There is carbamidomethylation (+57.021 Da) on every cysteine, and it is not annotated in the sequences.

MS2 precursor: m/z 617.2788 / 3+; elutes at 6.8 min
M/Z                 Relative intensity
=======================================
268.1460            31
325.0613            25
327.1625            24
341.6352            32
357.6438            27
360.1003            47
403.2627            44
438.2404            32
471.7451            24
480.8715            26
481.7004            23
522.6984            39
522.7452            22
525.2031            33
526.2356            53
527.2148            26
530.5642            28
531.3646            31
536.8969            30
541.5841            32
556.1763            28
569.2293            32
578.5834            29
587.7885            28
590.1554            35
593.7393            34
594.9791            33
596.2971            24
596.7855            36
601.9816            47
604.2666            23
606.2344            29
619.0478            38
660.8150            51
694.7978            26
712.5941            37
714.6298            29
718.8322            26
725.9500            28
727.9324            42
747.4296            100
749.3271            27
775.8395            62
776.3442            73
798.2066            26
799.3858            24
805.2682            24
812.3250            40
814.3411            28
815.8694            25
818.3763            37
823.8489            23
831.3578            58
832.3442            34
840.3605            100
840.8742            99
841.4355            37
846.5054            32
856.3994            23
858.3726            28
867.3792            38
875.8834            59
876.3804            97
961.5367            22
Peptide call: VAEDDEDDDVDTKKQK - 0.99
Chemical formula: C74H120N20O35 | Calculated mass: 1848.8225 Da | Mass error: -4.3 ppm | Matched intensity: 36% | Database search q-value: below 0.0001 | Precursor neutral mass: 1848.815 Da | Order not fixed by the main ion series: D11-T12, K14-K16
Fragment annotation: y3 403.2627; y4 531.3646; y6 747.4296; y7 846.5054; y8 961.5367; y10²⁺ 596.2971; y11²⁺ 660.8150; y13²⁺ 775.8395; y14²⁺ 840.3605; y15²⁺ 875.8834; y10-NH3²⁺ 587.7885; y14-H2O²⁺ 831.3578; y15-NH3²⁺ 867.3792; internal EDD 360.1003; y13²⁺ M+1 776.3442; y15²⁺ M+1 876.3804

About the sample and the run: Derived from Mus musculus. Sample conditions: material: spleen macrophages; health: beta-thalassemia; genotype: Hbbth3/+ (heterozygous beta1/beta2 globin deletion). The protease here was trypsin. Instrument used: timsTOF Pro 2.